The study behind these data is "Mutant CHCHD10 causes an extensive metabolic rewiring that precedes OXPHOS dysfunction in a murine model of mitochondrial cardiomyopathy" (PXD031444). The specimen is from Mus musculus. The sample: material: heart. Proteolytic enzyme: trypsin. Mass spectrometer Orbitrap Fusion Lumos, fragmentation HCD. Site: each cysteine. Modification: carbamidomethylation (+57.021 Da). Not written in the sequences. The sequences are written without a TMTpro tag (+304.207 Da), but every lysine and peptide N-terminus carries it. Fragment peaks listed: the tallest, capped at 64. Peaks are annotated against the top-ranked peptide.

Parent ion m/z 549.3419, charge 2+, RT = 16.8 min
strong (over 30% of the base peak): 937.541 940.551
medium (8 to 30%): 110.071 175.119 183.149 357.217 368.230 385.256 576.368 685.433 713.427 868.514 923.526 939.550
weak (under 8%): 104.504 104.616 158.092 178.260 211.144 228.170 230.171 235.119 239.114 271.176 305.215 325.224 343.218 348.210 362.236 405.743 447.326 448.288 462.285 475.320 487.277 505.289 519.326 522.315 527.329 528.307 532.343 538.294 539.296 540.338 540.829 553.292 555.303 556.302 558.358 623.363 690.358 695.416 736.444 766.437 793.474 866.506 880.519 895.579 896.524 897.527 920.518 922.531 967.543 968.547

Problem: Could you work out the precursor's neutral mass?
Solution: M = (m/z − 1.00728) × 2 = 1096.669 Da.

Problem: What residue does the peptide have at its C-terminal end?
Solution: It is arginine (R).

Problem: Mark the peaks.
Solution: 175.119 y1 | 385.256 y3 | 522.315 y4 | 623.363 y5 | 736.444 y6 | 362.236 b1 | 475.320 b2 | 576.368 b3 | 713.427 b4 | 357.217 b4++ | 405.743 b5++ | 462.285 b6++ | 158.092 y1-NH3 | 271.176 y2-NH3 | 368.230 y3-NH3 | 505.289 y4-NH3 | 558.358 b3-H2O | 695.416 b4-H2O | 348.210 b4-H2O++ | 447.326 a2 | 685.433 a4 | 540.338 parent-H2O++ | 540.829 parent-NH3++ | 110.071 imm(H) | 305.215 intact tag

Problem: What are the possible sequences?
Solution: GLTHPIR - confident

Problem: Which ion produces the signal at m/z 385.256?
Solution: The annotation at m/z 385.256 is y3, which stands for the last 3 residues (PIR), charge 1+.

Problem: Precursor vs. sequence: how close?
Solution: Referenced to the computed m/z of 549.3412, the error is +1.3 ppm.

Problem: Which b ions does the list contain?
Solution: b1, b2, b3, b4, b5 and b6.